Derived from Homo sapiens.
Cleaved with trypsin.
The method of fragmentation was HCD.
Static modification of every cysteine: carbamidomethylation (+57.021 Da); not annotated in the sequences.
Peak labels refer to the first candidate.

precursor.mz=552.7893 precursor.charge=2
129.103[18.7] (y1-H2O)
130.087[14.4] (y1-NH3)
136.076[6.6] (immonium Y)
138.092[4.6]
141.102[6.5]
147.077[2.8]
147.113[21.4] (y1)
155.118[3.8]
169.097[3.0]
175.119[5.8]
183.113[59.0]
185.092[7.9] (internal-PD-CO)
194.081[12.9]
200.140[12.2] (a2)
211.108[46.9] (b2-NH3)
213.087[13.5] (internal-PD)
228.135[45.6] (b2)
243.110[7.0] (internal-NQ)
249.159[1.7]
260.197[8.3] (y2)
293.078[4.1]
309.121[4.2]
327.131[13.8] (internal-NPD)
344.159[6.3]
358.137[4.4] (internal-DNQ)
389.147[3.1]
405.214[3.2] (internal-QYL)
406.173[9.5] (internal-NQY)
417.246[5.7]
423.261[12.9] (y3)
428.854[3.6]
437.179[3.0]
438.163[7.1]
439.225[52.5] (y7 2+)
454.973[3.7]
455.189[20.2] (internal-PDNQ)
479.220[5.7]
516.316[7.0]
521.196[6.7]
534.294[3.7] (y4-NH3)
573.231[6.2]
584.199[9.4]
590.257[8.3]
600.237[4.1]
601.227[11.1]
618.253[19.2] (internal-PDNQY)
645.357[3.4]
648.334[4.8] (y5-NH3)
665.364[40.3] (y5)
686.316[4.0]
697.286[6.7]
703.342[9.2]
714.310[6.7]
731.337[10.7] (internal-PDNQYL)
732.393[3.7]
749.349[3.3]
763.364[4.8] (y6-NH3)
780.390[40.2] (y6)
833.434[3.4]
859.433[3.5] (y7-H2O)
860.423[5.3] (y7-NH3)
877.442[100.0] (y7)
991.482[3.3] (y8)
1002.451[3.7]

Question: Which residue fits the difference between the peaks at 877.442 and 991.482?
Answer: Taking the difference yields 114.040, in agreement with asparagine (N), residue mass 114.043.

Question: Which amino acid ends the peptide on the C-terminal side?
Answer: Lysine, i.e. K.

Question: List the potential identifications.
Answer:
1. LNPDNQYLK, high, 99%